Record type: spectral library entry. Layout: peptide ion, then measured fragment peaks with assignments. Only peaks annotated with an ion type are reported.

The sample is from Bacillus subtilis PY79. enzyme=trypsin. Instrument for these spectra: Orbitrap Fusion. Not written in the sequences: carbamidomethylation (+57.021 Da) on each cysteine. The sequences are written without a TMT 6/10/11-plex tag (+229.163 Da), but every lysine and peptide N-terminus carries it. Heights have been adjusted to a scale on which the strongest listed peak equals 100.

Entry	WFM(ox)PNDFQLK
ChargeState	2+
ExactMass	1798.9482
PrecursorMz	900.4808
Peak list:
120.081 6 <immonium F>
230.171 100 <whole tag>
327.131 10 <internal-PND>
376.277 34 <y1>
388.256 33 <a1>
416.251 47 <b1>
474.200 4 <internal-PNDF>
489.362 21 <y2>
535.325 40 <a2>
563.320 40 <b2>
600.395 5 <y3-17>
602.260 5 <internal-PNDFQ>
617.421 13 <y3>
646.358 23 <b3-64>
710.356 5 <b3>
764.490 31 <y4>
857.454 4 <b5-64>
879.517 8 <y5>
972.481 27 <b6-64>
976.532 3 <y6-17>
993.557 4 <y6>
1073.585 6 <y7-17>
1090.612 31 <y7>
1119.550 6 <b7-64>
1173.649 16 <y8-64>
1247.607 9 <b8-64>
1320.717 11 <y9-64>
1360.689 2 <b9-64>
Reliability: 99%